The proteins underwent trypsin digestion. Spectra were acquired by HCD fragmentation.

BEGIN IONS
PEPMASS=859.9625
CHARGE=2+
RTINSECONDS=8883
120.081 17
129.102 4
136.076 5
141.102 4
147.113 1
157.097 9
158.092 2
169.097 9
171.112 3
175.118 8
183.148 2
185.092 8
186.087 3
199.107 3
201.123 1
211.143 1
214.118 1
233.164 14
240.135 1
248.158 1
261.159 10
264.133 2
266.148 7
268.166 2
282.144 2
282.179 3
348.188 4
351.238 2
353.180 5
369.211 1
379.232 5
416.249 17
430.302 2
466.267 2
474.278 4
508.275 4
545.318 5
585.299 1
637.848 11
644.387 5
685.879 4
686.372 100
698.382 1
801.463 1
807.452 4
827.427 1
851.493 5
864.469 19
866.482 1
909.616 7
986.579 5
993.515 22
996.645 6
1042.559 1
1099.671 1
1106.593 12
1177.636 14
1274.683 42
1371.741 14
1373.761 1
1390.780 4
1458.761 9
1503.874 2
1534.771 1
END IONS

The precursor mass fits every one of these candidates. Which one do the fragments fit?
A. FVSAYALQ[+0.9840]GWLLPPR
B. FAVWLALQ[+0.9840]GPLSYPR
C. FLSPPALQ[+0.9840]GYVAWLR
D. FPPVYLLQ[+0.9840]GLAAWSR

C, i.e. FLSPPALQ[+0.9840]GYVAWLR. Number of matched b and y ions: 1 for A, 2 for B, 16 for C and 1 for D.

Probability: 99%
Peak annotations:
686.372  y12^2
1274.683  y11
993.515  y8
864.469  y7
120.081  imm F
1177.636  y10
1371.741  y12
233.164  a2
1106.593  y9
637.848  y11^2
261.159  b2
169.097  int(PA)
157.097  int(SP-CO)
1458.761  y13
185.092  int(SP)
175.118  y1
266.148  int(PPA)
644.387  y5
379.232  int(PPAL)
353.180  int(SPPA)
545.318  y4
136.076  imm Y
508.275  int(PPALQ[+0.9840])
474.278  y3
807.452  y6
348.188  b3
141.102  int(PA-CO)
171.112  int(VA)
282.179  int(PAL)
282.144  int(SPP)
158.092  y1-NH3
264.133  int(SPP-H2O)
201.123  int(LS)